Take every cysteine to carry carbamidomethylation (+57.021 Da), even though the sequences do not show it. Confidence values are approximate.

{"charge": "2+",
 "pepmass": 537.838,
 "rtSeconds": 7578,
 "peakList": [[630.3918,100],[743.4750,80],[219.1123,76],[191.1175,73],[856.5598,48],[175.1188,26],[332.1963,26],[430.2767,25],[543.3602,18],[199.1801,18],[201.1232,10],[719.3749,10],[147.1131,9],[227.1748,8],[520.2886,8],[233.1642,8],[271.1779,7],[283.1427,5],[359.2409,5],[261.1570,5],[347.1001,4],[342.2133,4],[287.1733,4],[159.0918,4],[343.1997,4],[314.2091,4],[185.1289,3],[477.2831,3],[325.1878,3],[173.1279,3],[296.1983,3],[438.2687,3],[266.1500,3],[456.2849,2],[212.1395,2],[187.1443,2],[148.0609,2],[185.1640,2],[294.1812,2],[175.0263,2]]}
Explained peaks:
173.13: int LS-CO
175.12: y1
185.13: int LA
191.12: a2
199.18: int LL-CO
201.12: int LS
219.11: b2
227.17: int LL
233.16: int FL-CO
261.16: int FL
271.18: y2-NH3
296.20: int LLS-H2O
314.21: int LLS
332.20: b3
342.21: y3-NH3
343.20: int SLAA
359.24: y3
430.28: y4
543.36: y5
630.39: y6
743.48: y7
856.56: y8
Sequence: AFLLSLAALR
ID confidence: near certain
Molecular formula: C51H87N13O12
Calculated monoisotopic mass: 1073.6597 Da
Bond coverage: 7 of 9
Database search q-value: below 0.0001
Organism: Homo sapiens
Observed mass: 1073.661 Da

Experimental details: Source species: Homo sapiens. Tryptic digests of meningeal cells; about 3 µg peptides on an Ultimate 3000 RSLCnano with in-house C18 column and 140 min gradient, coupled to a Q Exactive HF; data-dependent top-16 acquisition, positive mode, HCD. The sample: material: primary meningeal cells; extract: tryptic digest, total proteome. enzyme=trypsin. Spectra were acquired on Q Exactive HF.